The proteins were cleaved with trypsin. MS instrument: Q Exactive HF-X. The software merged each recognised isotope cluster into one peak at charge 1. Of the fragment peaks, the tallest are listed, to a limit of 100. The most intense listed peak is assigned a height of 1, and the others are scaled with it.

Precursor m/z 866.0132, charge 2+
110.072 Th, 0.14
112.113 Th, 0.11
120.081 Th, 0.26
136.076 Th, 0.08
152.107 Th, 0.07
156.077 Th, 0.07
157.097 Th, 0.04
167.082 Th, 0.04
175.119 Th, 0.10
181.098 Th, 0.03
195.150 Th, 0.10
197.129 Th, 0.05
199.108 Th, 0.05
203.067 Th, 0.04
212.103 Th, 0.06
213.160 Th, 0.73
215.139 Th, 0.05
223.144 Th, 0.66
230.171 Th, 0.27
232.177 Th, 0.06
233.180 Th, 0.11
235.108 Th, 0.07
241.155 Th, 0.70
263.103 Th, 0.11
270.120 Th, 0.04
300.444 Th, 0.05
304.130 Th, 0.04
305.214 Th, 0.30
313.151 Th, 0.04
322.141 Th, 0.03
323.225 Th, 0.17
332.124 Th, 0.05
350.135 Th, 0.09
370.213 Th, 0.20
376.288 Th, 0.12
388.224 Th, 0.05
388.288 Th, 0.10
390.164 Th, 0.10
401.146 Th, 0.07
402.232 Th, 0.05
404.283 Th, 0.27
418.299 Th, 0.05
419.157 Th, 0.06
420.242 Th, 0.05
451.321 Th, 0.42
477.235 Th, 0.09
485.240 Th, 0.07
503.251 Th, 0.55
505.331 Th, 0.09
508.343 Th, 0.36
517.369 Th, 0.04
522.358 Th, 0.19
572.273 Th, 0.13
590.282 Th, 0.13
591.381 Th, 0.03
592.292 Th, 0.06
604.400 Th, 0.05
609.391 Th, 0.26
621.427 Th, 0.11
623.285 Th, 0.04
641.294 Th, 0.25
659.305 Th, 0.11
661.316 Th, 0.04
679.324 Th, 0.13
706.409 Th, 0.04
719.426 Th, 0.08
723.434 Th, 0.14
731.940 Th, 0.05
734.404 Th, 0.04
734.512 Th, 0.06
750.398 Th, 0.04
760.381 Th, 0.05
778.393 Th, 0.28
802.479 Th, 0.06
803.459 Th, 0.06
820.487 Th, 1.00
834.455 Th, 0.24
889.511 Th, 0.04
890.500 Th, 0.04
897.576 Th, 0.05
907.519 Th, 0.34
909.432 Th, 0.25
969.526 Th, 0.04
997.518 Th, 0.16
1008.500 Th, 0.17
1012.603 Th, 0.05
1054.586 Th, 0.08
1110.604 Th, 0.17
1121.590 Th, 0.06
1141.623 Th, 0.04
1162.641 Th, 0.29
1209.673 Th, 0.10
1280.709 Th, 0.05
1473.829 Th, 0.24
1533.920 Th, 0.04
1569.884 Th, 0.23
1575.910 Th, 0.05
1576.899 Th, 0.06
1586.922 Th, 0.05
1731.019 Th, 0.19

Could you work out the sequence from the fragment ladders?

The precursor ion (m/z 866.0132, charge 2+) has a neutral mass of 1730.012 Da.

y series, C-terminal end first, starting from the mass of water plus a proton (19.018):
y1 451.321: +432.303 = K(+304.21)
y2 522.358: +71.037 = A
y3 621.427: +99.069 = V
y4 734.512: +113.085 = L/I
y5 897.576: +163.064 = Y
y6 1012.603: +115.027 = D
Final y -> MH+: 718.42 = a gap, not read here

Beginning at a proton (1.007), read the b ions from the N-terminus:
b1 404.283: +403.276 = V with the terminal +304.21
b2 505.331: +101.048 = T
b3 604.400: +99.069 = V
b4 719.426: +115.026 = D
b5 834.455: +115.029 = D
b6 997.518: +163.063 = Y
b7 1110.604: +113.086 = L/I
b8 1209.673: +99.069 = V
b9 1280.709: +71.036 = A
Whole peptide (MH+, less water) minus the last b ion: 432.30 = K(+304.21)

The matching sequence is (tmtpro)-VTVDDYLVAK(tmtpro), which has a calculated mass of 1730.011 Da. Note that the steps do not separate L from I.

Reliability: 0.99
Peak identities:
136.076,imm. Y
305.214,whole tag
376.288,a1
404.283,b1
451.321,y1
505.331,b2
522.358,y2
604.400,b3
621.427,y3
719.426,b4
734.512,y4
834.455,b5
897.576,y5
969.526,a6
997.518,b6
1012.603,y6
1110.604,b7
1209.673,b8
1280.709,b9
1731.019,p